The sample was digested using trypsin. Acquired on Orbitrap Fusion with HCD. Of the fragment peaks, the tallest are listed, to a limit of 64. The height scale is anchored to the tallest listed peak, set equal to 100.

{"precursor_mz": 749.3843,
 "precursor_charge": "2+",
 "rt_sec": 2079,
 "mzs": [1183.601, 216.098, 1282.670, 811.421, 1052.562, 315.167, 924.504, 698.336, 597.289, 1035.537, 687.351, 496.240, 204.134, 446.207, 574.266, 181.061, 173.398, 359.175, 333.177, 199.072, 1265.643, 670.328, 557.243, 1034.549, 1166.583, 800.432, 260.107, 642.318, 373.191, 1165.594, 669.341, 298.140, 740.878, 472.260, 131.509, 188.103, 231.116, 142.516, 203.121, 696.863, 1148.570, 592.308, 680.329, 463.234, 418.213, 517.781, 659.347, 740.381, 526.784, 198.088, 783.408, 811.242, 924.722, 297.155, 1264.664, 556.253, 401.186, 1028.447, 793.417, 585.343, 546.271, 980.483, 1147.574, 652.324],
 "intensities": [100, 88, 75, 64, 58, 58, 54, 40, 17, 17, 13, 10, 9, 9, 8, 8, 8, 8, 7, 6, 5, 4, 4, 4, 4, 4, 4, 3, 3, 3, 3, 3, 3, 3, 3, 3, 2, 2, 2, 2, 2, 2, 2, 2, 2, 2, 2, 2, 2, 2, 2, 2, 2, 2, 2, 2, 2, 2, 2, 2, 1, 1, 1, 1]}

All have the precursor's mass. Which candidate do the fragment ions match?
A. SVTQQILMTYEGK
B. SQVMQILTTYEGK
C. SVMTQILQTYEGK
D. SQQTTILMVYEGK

(B)

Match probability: 99%
Assigned peaks:
204.134 → y2
333.177 → y3
496.240 → y4
597.289 → y5
698.336 → y6
811.421 → y7
924.504 → y8
1052.562 → y9
526.784 → y9++
1183.601 → y10
592.308 → y10++
1282.670 → y11
216.098 → b2
315.167 → b3
446.207 → b4
574.266 → b5
687.351 → b6
800.432 → b7
1165.594 → b10
680.329 → y6-H2O
793.417 → y7-H2O
1034.549 → y9-H2O
1035.537 → y9-NH3
517.781 → y9-H2O++
1166.583 → y10-NH3
1264.664 → y11-H2O
1265.643 → y11-NH3
696.863 → y12-H2O++
198.088 → b2-H2O
199.072 → b2-NH3
297.155 → b3-H2O
298.140 → b3-NH3
556.253 → b5-H2O
557.243 → b5-NH3
669.341 → b6-H2O
670.328 → b6-NH3
783.408 → b7-NH3
1147.574 → b10-H2O
1148.570 → b10-NH3
188.103 → a2
418.213 → a4
546.271 → a5
740.381 → precursor-H2O++
740.878 → precursor-NH3++
203.121 → VM-CO internal
231.116 → VM internal
260.107 → MQ internal
359.175 → QVM internal
373.191 → MQI internal
472.260 → VMQI internal